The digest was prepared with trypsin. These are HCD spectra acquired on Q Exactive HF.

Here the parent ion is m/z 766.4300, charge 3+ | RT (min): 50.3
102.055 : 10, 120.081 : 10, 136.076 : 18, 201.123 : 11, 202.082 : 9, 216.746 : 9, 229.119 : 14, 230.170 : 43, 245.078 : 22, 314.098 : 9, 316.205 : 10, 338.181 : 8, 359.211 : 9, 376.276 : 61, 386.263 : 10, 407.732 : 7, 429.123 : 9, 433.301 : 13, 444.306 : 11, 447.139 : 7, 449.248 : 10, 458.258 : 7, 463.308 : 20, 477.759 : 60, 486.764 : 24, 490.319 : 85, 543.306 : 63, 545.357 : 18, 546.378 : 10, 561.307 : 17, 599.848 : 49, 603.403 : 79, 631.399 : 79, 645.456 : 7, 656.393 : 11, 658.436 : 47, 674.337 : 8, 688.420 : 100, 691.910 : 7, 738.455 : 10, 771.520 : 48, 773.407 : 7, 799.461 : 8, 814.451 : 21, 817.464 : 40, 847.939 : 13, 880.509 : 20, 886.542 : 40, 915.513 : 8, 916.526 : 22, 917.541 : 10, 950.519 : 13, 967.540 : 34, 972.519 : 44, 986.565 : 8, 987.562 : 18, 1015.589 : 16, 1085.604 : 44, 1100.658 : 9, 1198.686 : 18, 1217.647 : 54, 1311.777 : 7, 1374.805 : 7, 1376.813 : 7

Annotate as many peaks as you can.
376.28 y1 +K[TMT6plex], 490.32 y2 +N, 603.40 y3 +L, 880.51 y5 +NY, 967.54 y6 +S, 444.31 b2 +[TMT6plex]-TI, 658.44 b4 +TL, 771.52 b5 +L, 886.54 b6 +D, 1015.59 b7 +E, 1217.65 b9 +SD, 950.52 y6-NH3, 447.14 internal DESD, 102.06 imm. E, 136.08 imm. Y, 230.17 cleaved tag

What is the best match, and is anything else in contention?
- [TMT6plex]-TITLLDESDISNYLNK[TMT6plex] [99%]